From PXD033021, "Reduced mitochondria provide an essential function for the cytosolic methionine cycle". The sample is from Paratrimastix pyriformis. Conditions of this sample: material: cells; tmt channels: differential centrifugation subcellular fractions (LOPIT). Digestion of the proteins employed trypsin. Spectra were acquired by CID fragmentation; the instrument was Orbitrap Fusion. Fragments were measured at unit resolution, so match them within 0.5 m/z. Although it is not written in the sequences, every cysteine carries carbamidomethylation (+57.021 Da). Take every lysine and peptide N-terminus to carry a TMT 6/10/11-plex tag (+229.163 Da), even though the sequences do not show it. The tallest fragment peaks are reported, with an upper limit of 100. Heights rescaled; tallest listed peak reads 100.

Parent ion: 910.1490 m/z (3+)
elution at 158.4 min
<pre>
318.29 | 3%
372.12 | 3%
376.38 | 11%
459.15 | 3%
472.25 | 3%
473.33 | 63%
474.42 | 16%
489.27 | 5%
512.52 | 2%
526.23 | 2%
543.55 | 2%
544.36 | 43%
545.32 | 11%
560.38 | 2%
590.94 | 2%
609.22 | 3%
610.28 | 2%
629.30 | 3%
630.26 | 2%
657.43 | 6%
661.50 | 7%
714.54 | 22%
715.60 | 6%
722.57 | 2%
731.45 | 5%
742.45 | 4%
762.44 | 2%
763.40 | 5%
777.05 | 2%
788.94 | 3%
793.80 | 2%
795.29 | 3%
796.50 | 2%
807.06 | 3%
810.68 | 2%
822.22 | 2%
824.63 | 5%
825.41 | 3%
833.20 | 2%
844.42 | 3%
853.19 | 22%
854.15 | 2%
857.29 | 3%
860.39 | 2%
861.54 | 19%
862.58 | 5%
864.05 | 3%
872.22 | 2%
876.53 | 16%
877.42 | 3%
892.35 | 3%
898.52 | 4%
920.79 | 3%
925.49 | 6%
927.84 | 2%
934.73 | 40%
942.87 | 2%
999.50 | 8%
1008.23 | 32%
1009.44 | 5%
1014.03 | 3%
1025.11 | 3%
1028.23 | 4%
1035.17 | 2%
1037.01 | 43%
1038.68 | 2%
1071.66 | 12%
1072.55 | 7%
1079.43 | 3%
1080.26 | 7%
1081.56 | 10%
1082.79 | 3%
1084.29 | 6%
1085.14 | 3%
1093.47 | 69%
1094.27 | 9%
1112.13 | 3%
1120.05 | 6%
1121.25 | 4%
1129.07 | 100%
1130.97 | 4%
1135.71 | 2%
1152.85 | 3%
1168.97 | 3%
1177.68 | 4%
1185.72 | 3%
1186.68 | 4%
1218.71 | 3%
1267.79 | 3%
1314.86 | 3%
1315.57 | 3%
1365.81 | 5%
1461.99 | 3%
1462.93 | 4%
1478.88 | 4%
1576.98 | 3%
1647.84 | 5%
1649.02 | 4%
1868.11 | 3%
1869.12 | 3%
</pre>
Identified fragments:
376.38: y1
473.33: y2
544.36: y3
657.43: y4
714.54: y5
861.54: y6
1081.56: y8
1267.79: y10
629.30: b5
742.45: b6
1071.66: b9
1186.68: b10
731.45: b12²⁺
788.94: b13²⁺
1647.84: b14
853.19: b15²⁺
934.73: b16²⁺
1008.23: b17²⁺
1093.47: b19²⁺
925.49: b16-H2O²⁺
474.42: y2+i
545.32: y3+i
715.60: y5+i
862.58: y6+i
1072.55: b9+i
1649.02: b14+i
Candidates:
1. ASAGLLDDVDQFDAGYFGIAPK, 0.99
Molecular formula: C119[13C]8H192N26[15N]2O38 | Precursor mass error: +3.3 ppm | Cleavages seen: 14 of 21 | Measured neutral mass: 2727.425 Da | Order not shown by the fragments: A1-L5, D7-V9, Q11-F12